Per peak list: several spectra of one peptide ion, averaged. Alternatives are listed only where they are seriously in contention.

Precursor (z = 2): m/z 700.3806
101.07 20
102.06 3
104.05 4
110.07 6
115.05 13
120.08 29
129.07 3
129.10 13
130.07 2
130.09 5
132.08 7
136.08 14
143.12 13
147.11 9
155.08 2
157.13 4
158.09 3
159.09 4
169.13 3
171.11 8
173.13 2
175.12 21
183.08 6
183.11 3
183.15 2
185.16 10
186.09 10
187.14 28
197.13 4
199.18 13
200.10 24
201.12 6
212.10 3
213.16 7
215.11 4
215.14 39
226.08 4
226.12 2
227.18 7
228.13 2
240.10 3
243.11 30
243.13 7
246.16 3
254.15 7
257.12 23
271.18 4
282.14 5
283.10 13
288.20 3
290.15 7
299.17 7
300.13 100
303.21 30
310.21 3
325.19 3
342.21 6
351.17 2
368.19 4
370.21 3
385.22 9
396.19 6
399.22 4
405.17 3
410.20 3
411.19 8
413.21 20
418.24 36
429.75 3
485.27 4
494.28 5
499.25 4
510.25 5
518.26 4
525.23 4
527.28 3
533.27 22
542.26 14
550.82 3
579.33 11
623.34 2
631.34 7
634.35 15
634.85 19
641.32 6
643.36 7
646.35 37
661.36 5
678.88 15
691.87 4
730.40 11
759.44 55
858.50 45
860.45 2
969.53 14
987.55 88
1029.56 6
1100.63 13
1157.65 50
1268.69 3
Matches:
#1 NQGLEVKGDLAQK [almost certain, 99%]
Molecular formula: C59H102N18O21
Theoretical neutral mass: 1398.7467 Da
Bonds covered: 8 of 12
Order not fixed by the main ion series: G8-Q12
Assigned peaks:
mz,ion
101.07,immonium Q
102.06,immonium E
129.10,y1-H2O
130.09,y1-NH3
143.12,internal GL-CO
147.11,y1
158.09,internal QG-CO
171.11,internal GL
186.09,internal QG
200.10,internal AQ
215.11,a2
215.14,internal LE-CO
226.08,b2-NH3
243.11,b2
243.13,internal LE
283.10,b3-NH3
299.17,internal QGL
300.13,b3
385.22,a4
396.19,b4-NH3
399.22,internal GLEV
413.21,b4
429.75,y8²⁺
485.27,y9-H2O²⁺
494.28,y9²⁺
525.23,b5-NH3
542.26,b5
550.82,y10²⁺
579.33,y11²⁺
631.34,y6
634.35,y12-H2O²⁺
634.85,y12-NH3²⁺
641.32,b6
643.36,y12²⁺
691.87,precursor-NH3²⁺
759.44,y7
858.50,y8
969.53,y9-H2O
987.55,y9
1100.63,y10
1157.65,y11
1268.69,y12-NH3

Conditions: Organism: Escherichia coli. Peptides were fragmented with HCD.